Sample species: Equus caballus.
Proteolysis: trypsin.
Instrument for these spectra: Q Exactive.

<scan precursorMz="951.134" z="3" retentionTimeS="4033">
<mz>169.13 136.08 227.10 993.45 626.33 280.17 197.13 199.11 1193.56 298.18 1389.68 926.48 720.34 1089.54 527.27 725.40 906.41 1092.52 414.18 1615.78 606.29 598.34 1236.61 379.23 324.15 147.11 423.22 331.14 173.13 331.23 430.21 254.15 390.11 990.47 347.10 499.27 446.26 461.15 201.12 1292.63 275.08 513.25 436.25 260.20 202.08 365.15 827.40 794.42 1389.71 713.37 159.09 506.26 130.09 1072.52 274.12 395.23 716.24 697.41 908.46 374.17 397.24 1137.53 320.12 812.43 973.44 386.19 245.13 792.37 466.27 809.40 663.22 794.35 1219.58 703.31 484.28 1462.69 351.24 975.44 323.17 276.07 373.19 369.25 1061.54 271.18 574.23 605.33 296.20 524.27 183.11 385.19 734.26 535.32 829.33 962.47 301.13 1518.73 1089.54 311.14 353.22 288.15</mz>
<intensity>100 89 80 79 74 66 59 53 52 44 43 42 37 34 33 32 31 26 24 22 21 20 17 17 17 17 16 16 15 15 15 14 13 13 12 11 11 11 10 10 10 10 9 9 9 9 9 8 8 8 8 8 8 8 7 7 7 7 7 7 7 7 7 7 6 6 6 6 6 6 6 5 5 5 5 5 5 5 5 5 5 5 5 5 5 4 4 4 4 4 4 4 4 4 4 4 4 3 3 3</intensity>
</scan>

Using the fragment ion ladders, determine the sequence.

The precursor ion at m/z 951.134 carries charge 3+, so its neutral mass is 2850.380 Da.

From a start of water plus a proton (19.018), the y ions read from the C-terminal end:
y1 147.11: +128.09 = K
y2 260.20: +113.09 = L/I
y3 331.23: +71.03 = A
y4 446.26: +115.03 = D
y5 606.29: +160.03 = C(+57.02)
y6 720.34: +114.05 = N
y7 906.41: +186.07 = W
y8 993.45: +87.04 = S
y9 1092.52: +99.07 = V
y10 1193.56: +101.04 = T
y11 1292.63: +99.07 = V
y12 1389.68: +97.05 = P
y13 1518.73: +129.05 = E
y14 1615.78: +97.05 = P
MH+ - last y ion: 1235.61 = an unresolved gap

b series | from N-terminus | start H+ (1.007):
b2 197.13: +196.12 = a gap that could be P + V
b3 296.20: +99.07 = V
b4 353.22: +57.02 = G
b5 513.25: +160.03 = C(+57.02)
b6 626.33: +113.08 = L/I
b7 725.40: +99.07 = V
b8 812.43: +87.03 = S
b9 926.48: +114.05 = N
b10 1089.54: +163.06 = Y
b11 1236.61: +147.07 = F
b13 1462.69: +226.08 = a gap that could be E + P

What the steps support is [196.12 Da]VGC(+57.02)LVSNYFPEPVTVSWNC(+57.02)DALK; they leave the rest open. L = Leu or Ile.

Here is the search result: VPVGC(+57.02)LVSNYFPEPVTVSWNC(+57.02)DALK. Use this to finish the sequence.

196.12: VP, 196.121 by calculation
The whole peptide comes to 2850.372 Da, against 2850.380 measured.

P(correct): 99%
Assignments: y1 = 147.11, y2 = 260.20, y3 = 331.23, y4 = 446.26, y5 = 606.29, y6 = 720.34, y7 = 906.41, y8 = 993.45, y9 = 1092.52, y10 = 1193.56, y11 = 1292.63, y12 = 1389.68, y13 = 1518.73, y14 = 1615.78, b2 = 197.13, b3 = 296.20, b4 = 353.22, b5 = 513.25, b6 = 626.33, b7 = 725.40, b8 = 812.43, b9 = 926.48, b10 = 1089.54, b11 = 1236.61, b13 = 1462.69, y1-NH3 = 130.09, y6-NH3 = 703.31, y8-H2O = 975.44, b8-H2O = 794.42, b9-H2O = 908.46, b10-NH3 = 1072.52, b11-NH3 = 1219.58, a2 = 169.13, a6 = 598.34, a7 = 697.41, a10 = 1061.54, internal-VT-CO = 173.13, internal-VT-H2O = 183.11, internal-PE-CO = 199.11, internal-VT = 201.12, internal-SN = 202.08, internal-PE = 227.10, internal-FP = 245.13, internal-PVG = 254.15, internal-SW = 274.12, internal-NC(+57.02) = 275.08, internal-C(+57.02)D = 276.07, internal-PVT-H2O = 280.17, internal-TVS = 288.15, internal-PVT = 298.18, internal-WN = 301.13, internal-YF = 311.14, internal-PEP = 324.15, internal-GC(+57.02)L = 331.14, internal-C(+57.02)DA = 347.10, internal-SNY = 365.15, internal-C(+57.02)LV = 373.19, internal-FPE = 374.17, internal-NC(+57.02)D = 390.11, internal-PVTV = 397.24, internal-PVGC(+57.02) = 414.18, internal-PEPV = 423.22, internal-VGC(+57.02)L = 430.21, internal-NC(+57.02)DA = 461.15, internal-PVTVS = 484.28, internal-PEPVT = 524.27, internal-PVGC(+57.02)L = 527.27, Y immonium = 136.08, W immonium = 159.09